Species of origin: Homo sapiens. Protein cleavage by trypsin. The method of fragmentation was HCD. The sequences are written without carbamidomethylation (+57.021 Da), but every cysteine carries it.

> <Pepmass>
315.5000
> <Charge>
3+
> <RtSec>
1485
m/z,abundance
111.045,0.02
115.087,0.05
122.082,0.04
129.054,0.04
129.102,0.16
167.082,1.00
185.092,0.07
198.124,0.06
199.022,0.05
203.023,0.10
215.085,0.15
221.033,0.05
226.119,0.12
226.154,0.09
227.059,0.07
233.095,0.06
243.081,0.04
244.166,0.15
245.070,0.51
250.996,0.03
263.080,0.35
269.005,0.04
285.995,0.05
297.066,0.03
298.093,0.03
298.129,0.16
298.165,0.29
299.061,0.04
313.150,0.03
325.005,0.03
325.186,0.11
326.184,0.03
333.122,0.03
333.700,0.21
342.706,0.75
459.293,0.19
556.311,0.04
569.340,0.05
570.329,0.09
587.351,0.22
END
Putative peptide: EMPQSKPK 99%
Mods: none | Formula: C40H69N11O13S | Precursor mass error: -1.6 ppm | Share of listed intensity explained: 36% | Bonds covered: 4 of 7 | Taxon: Homo sapiens | Residues whose order the peaks leave open: E1-M2, S5-K6, P7-K8
Annotated peaks: 129.102 (y1-H2O+); 226.154 (y2-H2O+); 233.095 (a2+); 243.081 (b2-H2O+); 244.166 (y2+); 313.150 (int. PQS); 333.700 (y6-H2O++); 342.706 (y6++); 459.293 (y4+); 569.340 (y5-H2O+); 570.329 (y5-NH3+); 587.351 (y5+)